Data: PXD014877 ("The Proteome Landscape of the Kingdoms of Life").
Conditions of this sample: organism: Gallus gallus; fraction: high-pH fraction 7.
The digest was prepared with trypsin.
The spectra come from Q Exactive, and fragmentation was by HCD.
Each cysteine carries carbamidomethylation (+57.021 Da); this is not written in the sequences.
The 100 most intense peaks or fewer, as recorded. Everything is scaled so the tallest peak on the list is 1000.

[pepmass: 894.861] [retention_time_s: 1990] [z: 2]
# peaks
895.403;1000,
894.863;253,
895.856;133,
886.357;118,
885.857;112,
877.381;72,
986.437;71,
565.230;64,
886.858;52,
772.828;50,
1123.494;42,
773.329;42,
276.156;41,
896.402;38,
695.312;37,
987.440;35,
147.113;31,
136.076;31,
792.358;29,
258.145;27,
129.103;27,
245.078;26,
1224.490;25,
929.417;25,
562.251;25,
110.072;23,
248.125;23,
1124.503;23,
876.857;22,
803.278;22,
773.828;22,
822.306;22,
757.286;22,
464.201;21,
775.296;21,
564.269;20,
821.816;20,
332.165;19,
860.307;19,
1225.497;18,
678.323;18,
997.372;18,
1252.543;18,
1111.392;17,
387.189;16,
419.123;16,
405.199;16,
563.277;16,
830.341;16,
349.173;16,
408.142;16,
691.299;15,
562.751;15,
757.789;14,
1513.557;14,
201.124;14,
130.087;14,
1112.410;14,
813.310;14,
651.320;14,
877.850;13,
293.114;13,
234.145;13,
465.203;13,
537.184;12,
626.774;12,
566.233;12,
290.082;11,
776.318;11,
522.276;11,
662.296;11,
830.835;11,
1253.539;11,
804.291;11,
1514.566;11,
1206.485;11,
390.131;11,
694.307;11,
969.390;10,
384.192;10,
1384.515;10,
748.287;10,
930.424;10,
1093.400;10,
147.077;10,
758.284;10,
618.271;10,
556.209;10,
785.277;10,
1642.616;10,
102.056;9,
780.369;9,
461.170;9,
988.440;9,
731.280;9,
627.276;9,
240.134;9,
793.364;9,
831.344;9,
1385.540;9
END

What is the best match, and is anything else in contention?
EDYEEHGHNICEEK (confidence 0.99)

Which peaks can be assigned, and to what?
102.056 = a1; 110.072 = imm(H); 129.103 = y1-18; 130.087 = y1-17; 136.076 = imm(Y); 147.113 = y1; 245.078 = b2; 258.145 = y2-18; 276.156 = y2; 290.082 = int CE; 293.114 = int YE; 387.189 = y3-18; 390.131 = b3-18; 405.199 = y3; 408.142 = b3; 419.123 = int CEE; 537.184 = b4; 556.209 = b9^2; 562.251 = y9^2; 562.751 = y9^2 iso1; 565.230 = y4; 566.233 = y4 iso1; 626.774 = y10^2; 627.276 = y10^2 iso1; 678.323 = y5; 691.299 = y11^2; 748.287 = b12-18^2; 757.286 = b12^2; 757.789 = b12^2 iso1; 772.828 = y12^2; 773.329 = y12^2 iso1; 773.828 = y12^2 iso2; 775.296 = a6; 785.277 = b6-18; 792.358 = y6; 793.364 = y6 iso1; 803.278 = b6; 821.816 = b13^2; 830.341 = y13^2; 860.307 = b7; 885.857 = precursor-18^2; 886.357 = precursor-18^2 iso1; 886.858 = precursor-18^2 iso2; 894.863 = precursor^2; 929.417 = y7; 930.424 = y7 iso1; 986.437 = y8; 987.440 = y8 iso1; 988.440 = y8 iso2; 997.372 = b8; 1093.400 = b9-18; 1123.494 = y9; 1124.503 = y9 iso1; 1206.485 = b10-18; 1224.490 = b10; 1225.497 = b10 iso1; 1252.543 = y10; 1253.539 = y10 iso1; 1384.515 = b11; 1513.557 = b12; 1514.566 = b12 iso1; 1642.616 = b13